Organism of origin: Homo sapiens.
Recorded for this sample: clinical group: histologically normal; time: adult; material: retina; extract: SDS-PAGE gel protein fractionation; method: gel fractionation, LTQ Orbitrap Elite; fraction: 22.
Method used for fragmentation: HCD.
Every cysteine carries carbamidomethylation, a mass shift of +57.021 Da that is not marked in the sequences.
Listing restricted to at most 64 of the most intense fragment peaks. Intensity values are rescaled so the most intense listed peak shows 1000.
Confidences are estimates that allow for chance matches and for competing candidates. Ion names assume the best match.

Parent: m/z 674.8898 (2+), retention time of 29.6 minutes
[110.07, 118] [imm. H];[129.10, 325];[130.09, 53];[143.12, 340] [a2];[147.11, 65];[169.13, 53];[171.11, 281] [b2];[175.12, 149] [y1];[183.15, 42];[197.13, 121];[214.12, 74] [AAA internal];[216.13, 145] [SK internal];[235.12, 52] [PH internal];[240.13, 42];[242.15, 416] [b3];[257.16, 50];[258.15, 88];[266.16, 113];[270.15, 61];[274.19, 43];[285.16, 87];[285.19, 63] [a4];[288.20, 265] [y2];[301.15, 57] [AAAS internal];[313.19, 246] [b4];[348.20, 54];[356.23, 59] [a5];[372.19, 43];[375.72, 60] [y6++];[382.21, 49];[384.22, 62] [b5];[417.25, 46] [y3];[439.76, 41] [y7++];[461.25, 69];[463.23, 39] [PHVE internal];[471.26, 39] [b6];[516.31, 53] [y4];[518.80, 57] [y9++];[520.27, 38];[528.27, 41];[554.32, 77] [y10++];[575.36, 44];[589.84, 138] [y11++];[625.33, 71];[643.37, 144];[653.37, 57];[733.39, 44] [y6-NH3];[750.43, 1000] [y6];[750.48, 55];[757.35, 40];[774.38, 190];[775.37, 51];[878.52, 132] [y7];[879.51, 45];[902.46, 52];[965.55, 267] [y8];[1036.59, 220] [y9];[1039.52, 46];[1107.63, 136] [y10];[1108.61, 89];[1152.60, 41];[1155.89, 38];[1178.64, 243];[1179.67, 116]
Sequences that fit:
1) AVAAASKPHVEIR: very strong
Molecular formula: C59H101N19O17 | Calculated monoisotopic mass: 1347.7623 Da | Precursor mass error: +2.0 ppm | Bond coverage: 10 of 12 | Protein match: Cellular retinoic acid-binding protein 1 (CRABP1, P29762) | Position in protein: 33-45 | Measured neutral mass: 1347.765 Da | Order taken from the database: A1-V2, P8-H9